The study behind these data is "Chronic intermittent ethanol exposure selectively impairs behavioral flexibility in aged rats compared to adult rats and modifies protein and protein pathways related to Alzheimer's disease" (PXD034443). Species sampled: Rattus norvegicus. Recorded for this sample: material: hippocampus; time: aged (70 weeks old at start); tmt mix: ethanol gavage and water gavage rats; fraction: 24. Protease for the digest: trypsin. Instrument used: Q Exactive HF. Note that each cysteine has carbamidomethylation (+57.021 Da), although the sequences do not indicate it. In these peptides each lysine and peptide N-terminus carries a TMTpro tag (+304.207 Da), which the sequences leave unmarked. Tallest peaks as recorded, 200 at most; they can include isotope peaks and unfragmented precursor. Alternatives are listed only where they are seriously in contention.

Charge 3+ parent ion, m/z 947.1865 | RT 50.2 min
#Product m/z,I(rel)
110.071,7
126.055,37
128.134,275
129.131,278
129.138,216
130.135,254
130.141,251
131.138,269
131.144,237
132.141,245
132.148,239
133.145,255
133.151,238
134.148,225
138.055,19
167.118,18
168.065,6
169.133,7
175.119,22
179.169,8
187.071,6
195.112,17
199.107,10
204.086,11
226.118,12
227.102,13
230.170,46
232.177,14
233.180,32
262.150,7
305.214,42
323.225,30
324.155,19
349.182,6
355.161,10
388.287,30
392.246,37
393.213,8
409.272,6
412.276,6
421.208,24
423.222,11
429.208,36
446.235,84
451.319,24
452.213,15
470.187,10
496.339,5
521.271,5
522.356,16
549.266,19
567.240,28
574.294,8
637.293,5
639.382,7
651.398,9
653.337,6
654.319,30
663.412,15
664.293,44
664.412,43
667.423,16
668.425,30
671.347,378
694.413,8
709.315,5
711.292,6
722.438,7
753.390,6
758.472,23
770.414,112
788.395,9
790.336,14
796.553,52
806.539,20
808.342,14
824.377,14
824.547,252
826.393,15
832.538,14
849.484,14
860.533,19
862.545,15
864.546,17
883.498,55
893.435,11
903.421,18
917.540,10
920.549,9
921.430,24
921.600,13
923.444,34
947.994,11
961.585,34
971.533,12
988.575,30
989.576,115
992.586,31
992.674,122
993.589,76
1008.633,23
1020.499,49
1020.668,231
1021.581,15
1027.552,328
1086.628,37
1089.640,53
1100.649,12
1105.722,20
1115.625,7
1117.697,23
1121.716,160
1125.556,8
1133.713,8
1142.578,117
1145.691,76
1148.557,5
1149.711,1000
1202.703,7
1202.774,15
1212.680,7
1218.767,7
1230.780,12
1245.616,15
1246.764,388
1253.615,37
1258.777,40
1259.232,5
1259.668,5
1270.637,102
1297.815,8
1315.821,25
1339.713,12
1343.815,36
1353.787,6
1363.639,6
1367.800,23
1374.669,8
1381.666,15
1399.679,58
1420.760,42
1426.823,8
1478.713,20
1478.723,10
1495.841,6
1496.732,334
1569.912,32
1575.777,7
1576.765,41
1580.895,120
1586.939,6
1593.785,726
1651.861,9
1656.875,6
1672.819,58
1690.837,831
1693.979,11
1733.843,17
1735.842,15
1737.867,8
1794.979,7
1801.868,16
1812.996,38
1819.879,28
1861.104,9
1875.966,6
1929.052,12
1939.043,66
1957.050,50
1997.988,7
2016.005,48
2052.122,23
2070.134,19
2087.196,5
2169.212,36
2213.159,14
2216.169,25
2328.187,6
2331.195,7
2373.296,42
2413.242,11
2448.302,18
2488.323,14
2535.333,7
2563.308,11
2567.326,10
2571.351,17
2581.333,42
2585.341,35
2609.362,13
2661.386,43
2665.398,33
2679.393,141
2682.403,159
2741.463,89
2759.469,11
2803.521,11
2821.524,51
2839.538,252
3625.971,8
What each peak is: y1 175.119, y2 262.150, y3 349.182, y4 446.235, y5 574.294, y6 671.347, y7 770.414, y8 883.498, y10 1027.552, y11 1142.578, y12 1270.637, y13 1399.679, y14 1496.732, y15 1593.785, y16 1690.837, y17 1819.879, y19 2016.005, y20 2448.302, b1 392.246, b2 824.547, b3 921.600, b4 1020.668, b5 1149.711, b6 1246.764, b7 1343.815, b9 1569.912, b10++ 849.484, b11 1812.996, b13 1957.050, b14 2070.134, b15 2169.212, y4-NH3 429.208, y6-H2O 653.337, y6-NH3 654.319, y7-NH3 753.390, y11-NH3 1125.556, y12-NH3 1253.615, y13-H2O 1381.666, y14-H2O 1478.713, y15-H2O 1575.777, y15-NH3 1576.765, y15-H2O++ 788.395, y16-H2O 1672.819, y17-H2O 1801.868, y19-H2O 1997.988, b2-H2O 806.539, b7-H2O++ 663.412, b11-H2O 1794.979, b13-H2O 1939.043, b14-H2O 2052.122, a2 796.553, a4 992.674, a5 1121.716, a6 1218.767, a7 1315.821, a13 1929.052, precursor 2839.538, internal-PP-CO 167.118, internal-PP 195.112, internal-EP-CO 199.107, internal-PQ 226.118, internal-EP 227.102, internal-EPP 324.155, internal-PEQ 355.161, internal-EPPP 421.208, internal-PVEP 423.222, internal-PPEQ 452.213, internal-PEQN(+0.98) 470.187, internal-PPPEQ 549.266, internal-PPEQN(+0.98) 567.240, internal-PPPEQN(+0.98) 664.293, internal-KPVE 758.472, whole tag 305.214, tag reporter 128.134, tag reporter 129.131, tag reporter 129.138, tag reporter 130.135, tag reporter 130.141, tag reporter 131.138, tag reporter 131.144, tag reporter 132.141, tag reporter 132.148, tag reporter 133.145, tag reporter 133.151, tag reporter 134.148
Suggested sequence: SKPVEPPPEQN(+0.98)GSIVPQPSSR
Estimated confidence: 0.99
PTMs: deamidation on N11 | Formula: C112[13C]14H205N29[15N]4O40 | Monoisotopic mass: 2838.5373 Da | Mass error: +0.1 ppm | Share of listed intensity explained: 79% | Bonds covered: 19 of 20 | Organism: Rattus norvegicus | Neutral mass: 2838.538 Da